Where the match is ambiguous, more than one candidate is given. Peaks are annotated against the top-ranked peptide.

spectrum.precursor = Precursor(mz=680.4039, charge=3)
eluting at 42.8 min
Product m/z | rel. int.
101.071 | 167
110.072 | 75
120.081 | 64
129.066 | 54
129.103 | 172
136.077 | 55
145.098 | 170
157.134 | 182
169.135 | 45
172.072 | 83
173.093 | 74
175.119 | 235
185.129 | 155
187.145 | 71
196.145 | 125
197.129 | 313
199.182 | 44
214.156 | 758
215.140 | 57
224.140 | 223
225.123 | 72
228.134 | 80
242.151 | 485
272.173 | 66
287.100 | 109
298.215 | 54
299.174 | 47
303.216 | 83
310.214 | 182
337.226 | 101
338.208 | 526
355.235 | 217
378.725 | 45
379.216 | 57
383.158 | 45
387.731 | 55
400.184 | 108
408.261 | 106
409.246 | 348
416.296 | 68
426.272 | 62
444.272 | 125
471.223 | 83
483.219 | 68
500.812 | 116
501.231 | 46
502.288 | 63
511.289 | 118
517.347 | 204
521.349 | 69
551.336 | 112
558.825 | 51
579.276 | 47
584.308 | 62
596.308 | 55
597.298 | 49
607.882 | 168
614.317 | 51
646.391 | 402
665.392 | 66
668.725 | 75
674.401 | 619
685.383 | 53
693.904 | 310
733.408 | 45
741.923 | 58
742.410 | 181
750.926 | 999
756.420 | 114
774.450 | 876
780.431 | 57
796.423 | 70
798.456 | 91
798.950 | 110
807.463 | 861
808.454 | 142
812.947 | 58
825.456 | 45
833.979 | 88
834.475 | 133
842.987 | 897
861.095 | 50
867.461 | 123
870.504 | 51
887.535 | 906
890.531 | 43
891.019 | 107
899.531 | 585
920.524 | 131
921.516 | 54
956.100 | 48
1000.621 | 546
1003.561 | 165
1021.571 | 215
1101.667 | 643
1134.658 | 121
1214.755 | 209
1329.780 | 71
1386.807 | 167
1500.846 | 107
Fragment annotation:
175.119: y1 +R
303.216: y2 +K
416.296: y3 +L
517.347: y4 +T
646.391: y5 +E
774.450: y6 +Q
387.731: y6^2+
887.535: y7 +L
444.272: y7^2+
1000.621: y8 +L
500.812: y8^2+
1101.667: y9 +T
551.336: y9^2+
1214.755: y10 +L
607.882: y10^2+
1329.780: y11 +D
665.392: y11^2+
1386.807: y12 +G
693.904: y12^2+
1500.846: y13 +N
750.926: y13^2+
807.463: y14^2+ +L
842.987: y15^2+ +A
899.531: y16^2+ +I
242.151: b2 +QL
355.235: b3 +I
426.272: b4 +A
825.456: b8
378.725: y6-H2O^2+
379.216: y6-NH3^2+
870.504: y7-NH3
685.383: y12-NH3^2+
741.923: y13-H2O^2+
742.410: y13-NH3^2+
798.456: y14-H2O^2+
798.950: y14-NH3^2+
833.979: y15-H2O^2+
834.475: y15-NH3^2+
890.531: y16-H2O^2+
891.019: y16-NH3^2+
224.140: b2-H2O
225.123: b2-NH3
337.226: b3-H2O
338.208: b3-NH3
408.261: b4-H2O
409.246: b4-NH3
521.349: b5-H2O
920.524: b9-H2O
921.516: b9-NH3
1021.571: b10-H2O
1134.658: b11-H2O
101.071: a1
214.156: a2
674.401: p-H2O^3+
157.134: int IA-CO
172.072: int NG
185.129: int IA
187.145: int LT-CO
197.129: int LT-H2O
215.140: int LT
228.134: int LN
287.100: int NGD
298.215: int LIA
299.174: int ALN
400.184: int LNGD
Peptide call: QLIALNGDLTLLQETLKR
Confidence: secure
Modified residues: none | Elemental formula: C90H159N25O28 | Share of listed intensity explained: 85% | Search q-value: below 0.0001 | Source protein: mannose-1-phosphate guanylyltransferase (DVU_0697, Q72E81) | Residues: 32-49 | Species: Nitratidesulfovibrio vulgaris | Order not fixed by the main ion series: Q1-L2

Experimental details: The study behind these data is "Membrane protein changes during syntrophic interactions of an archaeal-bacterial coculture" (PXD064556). Species listed for the study: Nitratidesulfovibrio vulgaris str. Hildenborough and Methanococcus maripaludis S2. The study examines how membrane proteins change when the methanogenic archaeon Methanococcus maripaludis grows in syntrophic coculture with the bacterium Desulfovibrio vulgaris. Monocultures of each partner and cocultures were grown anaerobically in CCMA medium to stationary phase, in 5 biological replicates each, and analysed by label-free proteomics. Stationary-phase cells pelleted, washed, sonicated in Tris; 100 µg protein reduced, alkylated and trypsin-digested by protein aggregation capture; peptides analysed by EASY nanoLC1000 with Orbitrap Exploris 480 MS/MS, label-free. Sample conditions: material: whole cells; medium: CCMA medium, anaerobic, 37 °C; time: stationary phase. Proteins were digested with trypsin. Instrument: Orbitrap Exploris 480, HCD.